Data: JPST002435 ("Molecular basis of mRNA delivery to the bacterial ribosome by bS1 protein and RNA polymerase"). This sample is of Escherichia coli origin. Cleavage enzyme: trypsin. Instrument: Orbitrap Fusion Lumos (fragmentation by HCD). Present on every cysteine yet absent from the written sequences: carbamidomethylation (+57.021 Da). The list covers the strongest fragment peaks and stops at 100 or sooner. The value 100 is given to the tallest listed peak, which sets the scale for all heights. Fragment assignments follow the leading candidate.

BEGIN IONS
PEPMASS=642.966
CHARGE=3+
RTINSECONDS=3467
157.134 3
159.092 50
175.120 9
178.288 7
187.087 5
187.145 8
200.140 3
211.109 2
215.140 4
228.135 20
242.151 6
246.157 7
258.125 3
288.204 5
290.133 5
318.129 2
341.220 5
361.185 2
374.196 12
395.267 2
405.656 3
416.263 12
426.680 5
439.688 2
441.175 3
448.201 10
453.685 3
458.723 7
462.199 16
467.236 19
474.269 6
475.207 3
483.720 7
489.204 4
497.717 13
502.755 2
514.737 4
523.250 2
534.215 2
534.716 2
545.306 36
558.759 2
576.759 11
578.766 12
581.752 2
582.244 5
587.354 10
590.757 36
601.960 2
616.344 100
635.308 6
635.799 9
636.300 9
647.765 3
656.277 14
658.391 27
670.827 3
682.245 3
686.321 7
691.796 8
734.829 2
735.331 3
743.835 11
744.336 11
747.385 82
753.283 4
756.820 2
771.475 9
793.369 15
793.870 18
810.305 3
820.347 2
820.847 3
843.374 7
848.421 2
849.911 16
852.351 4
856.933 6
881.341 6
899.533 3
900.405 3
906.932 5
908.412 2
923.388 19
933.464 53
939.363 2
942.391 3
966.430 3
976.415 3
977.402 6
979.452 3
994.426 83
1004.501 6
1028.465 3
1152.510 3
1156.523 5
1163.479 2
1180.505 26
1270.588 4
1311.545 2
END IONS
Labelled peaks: 175.120 (y1) | 288.204 (y2) | 416.263 (y3) | 545.306 (y4) | 616.344 (y5) | 747.385 (y6) | 374.196 (y6²⁺) | 933.464 (y7) | 467.236 (y7²⁺) | 1004.501 (y8) | 502.755 (y8²⁺) | 843.374 (y14²⁺) | 242.151 (b2) | 852.351 (b7) | 426.680 (b7²⁺) | 923.388 (b8) | 462.199 (b8²⁺) | 994.426 (b9) | 497.717 (b9²⁺) | 1180.505 (b10) | 590.757 (b10²⁺) | 1311.545 (b11) | 656.277 (b11²⁺) | 691.796 (b12²⁺) | 820.347 (b14²⁺) | 458.723 (y7-NH3²⁺) | 453.685 (b8-NH3²⁺) | 976.415 (b9-H2O) | 977.402 (b9-NH3) | 489.204 (b9-NH3²⁺) | 1163.479 (b10-NH3) | 581.752 (b10-H2O²⁺) | 582.244 (b10-NH3²⁺) | 647.765 (b11-NH3²⁺) | 966.430 (a9) | 1152.510 (a10) | 258.125 (internal AW) | 290.133 (internal WM-CO) | 318.129 (internal WM) | 159.092 (imm W) | 820.847 (b14²⁺ 13C)
Candidate: LQEDHDNAAWMAEQLR
Conf.: firm, 99%
Lower-ranked matches: none in contention
Taxon: Escherichia coli
Measured neutral mass: 1925.876 Da
Residues the ladder does not order: L1-Q2, E3-N7